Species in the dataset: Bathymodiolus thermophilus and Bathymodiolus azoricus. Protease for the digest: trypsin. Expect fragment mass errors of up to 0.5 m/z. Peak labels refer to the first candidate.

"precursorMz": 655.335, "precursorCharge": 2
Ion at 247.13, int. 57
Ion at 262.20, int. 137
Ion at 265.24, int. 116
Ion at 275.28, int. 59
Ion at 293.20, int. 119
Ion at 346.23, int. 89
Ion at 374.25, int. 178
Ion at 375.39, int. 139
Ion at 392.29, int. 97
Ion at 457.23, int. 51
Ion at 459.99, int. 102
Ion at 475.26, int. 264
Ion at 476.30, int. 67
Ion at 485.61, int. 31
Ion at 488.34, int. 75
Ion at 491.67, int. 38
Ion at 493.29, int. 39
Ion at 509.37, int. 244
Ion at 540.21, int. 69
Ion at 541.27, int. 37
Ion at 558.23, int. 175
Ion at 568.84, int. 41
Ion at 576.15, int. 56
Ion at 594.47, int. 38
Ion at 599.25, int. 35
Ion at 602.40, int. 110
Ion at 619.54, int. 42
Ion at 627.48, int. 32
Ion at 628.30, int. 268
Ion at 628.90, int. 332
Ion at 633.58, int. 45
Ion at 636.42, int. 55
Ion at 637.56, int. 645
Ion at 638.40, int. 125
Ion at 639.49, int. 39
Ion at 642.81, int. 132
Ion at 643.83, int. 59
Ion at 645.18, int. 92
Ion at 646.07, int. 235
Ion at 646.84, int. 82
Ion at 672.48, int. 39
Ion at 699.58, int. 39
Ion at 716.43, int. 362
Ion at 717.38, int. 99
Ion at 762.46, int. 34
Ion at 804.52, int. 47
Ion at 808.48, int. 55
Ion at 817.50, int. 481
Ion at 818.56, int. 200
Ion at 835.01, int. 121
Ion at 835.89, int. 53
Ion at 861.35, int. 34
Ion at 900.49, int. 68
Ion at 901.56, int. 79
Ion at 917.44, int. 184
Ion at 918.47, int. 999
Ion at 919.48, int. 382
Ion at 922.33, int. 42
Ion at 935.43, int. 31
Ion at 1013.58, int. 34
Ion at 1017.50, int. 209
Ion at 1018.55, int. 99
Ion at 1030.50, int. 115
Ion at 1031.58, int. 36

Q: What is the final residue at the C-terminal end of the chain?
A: Lysine, symbol K.

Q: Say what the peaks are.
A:
y2 262.20
y4 488.34
y5 602.40
y6 716.43
y7 817.50
y8 918.47
y8^2+ 459.99
y9 1017.50
y9^2+ 509.37
b2 293.20
b3 392.29
b4 493.29
b5 594.47
b8 935.43
y8-H2O 900.49
y8-NH3 901.56
b2-H2O 275.28
b3-H2O 374.25
b4-H2O 475.26
b7-H2O 804.52
b8-H2O 917.44
b9-H2O 1030.50
a2 265.24
b4-H2O M+1 476.30
y6 M+1 717.38
y7 M+1 818.56
y8 M+1 919.48
y9 M+1 1018.55

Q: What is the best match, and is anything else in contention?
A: EYVTTNNLLDK
Certainty: very strong
Lower-ranked matches: none